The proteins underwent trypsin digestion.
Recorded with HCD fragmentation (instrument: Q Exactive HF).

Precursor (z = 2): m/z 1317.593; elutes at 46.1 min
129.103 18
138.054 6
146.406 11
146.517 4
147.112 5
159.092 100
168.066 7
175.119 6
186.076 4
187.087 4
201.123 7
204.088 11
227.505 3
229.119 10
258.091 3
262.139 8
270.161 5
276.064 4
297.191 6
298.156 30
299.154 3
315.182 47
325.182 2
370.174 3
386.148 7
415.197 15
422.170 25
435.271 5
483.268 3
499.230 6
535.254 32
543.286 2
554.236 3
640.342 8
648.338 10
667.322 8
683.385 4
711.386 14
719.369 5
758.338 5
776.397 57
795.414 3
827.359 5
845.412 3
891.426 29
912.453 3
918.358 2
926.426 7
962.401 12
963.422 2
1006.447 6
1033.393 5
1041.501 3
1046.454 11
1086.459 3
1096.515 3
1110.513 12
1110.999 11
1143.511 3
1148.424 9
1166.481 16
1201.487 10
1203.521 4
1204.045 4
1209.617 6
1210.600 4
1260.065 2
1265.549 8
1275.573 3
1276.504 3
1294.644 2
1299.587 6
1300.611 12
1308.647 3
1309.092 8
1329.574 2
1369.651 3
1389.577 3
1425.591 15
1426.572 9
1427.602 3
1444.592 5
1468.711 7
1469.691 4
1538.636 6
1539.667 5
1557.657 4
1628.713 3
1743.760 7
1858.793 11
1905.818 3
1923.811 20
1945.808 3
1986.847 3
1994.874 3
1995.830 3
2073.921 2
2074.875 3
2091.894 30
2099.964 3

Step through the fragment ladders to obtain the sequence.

The precursor is at m/z 1317.593, its charge is 2+, and its neutral mass is 2633.171 Da.

Series: y; read from: C-terminus; start: water plus a proton (19.018):
y1 147.112: +128.094 = K
y2 262.139: +115.027 = D
y3 422.170: +160.031 = C(+57.02)
y4 535.254: +113.084 = L/I
y5 648.338: +113.084 = L/I
y6 719.369: +71.031 = A
y7 776.397: +57.028 = G
y8 891.426: +115.029 = tentatively D
y9 1006.447: +115.021 = D
y10 1166.481: +160.034 = C(+57.02)
y11 1265.549: +99.068 = V
y12 1425.591: +160.042 = C(+57.02)
y? 1923.811: +498.220 = a gap of unknown composition
y? 2091.894: +168.083 = a gap that fits A + P (order open)
From: last y ion; to: whole peptide (MH+); difference: 542.28 = a gap of unknown composition

Start at 1.007 (a proton) and follow the b series from the N-terminus:
b2 229.119: +228.112 = a gap that fits D + L/I, or E + V, or M + P (order open)
b3 415.197: +186.078 = W
b4 543.286: +128.089 = K
b5 640.342: +97.056 = P
b6 711.386: +71.044 = A
b? 1096.515: +385.129 = a gap of unknown composition
b? 1209.617: +113.102 = L/I
b? 1369.651: +160.034 = C(+57.02)
b? 1468.711: +99.060 = V
b? 1743.760: +275.049 = a gap that fits C(+57.02) + D (order open)
b? 1858.793: +115.033 = tentatively D
b? 1986.847: +128.054 = a gap that fits Q, or A + G (order open)

These steps get as far as [228.112]WKPA[385.129]LC[+57.0215]VC[+57.0215]D[115.033]GALLC[+57.0215]DK, leaving the gaps open. L is written for L/I.

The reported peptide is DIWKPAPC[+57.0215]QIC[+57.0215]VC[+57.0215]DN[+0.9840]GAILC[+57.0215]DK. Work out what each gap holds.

228.112: DI, 228.111 by calculation
385.129: PC[+57.0215]Q, 385.142 by calculation
115.033: N[+0.9840], 115.027 by calculation
Total: 2633.175 Da calculated, 2633.171 Da from the precursor.

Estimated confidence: near certain, 99%
Assignments:
129.103 → y1-H2O
147.112 → y1
159.092 → imm. W
201.123 → a2
229.119 → b2
258.091 → PC[+57.0215] internal
262.139 → y2
276.064 → C[+57.0215]D internal
297.191 → KPA internal
315.182 → WK internal
386.148 → PC[+57.0215]Q internal
415.197 → b3
422.170 → y3
483.268 → WKPA internal
499.230 → PC[+57.0215]QI internal
535.254 → y4
543.286 → b4
554.236 → PAPC[+57.0215]Q internal
640.342 → b5
648.338 → y5
667.322 → PAPC[+57.0215]QI internal
683.385 → a6
711.386 → b6
719.369 → y6
776.397 → y7
891.426 → y8
962.401 → y16 2+
1006.447 → y9
1046.454 → y18 2+
1096.515 → b9
1110.513 → y19 2+
1166.481 → y10
1203.521 → y20 2+
1209.617 → b10
1260.065 → y21 2+
1265.549 → y11
1309.092 → precursor-NH3 2+
1369.651 → b11
1425.591 → y12
1468.711 → b12
1538.636 → y13
1628.713 → b13
1743.760 → b14
1858.793 → b15
1905.818 → y16-H2O
1923.811 → y16
1986.847 → b17
1994.874 → y17
2073.921 → y18-H2O
2074.875 → y18-NH3
2091.894 → y18
2099.964 → b18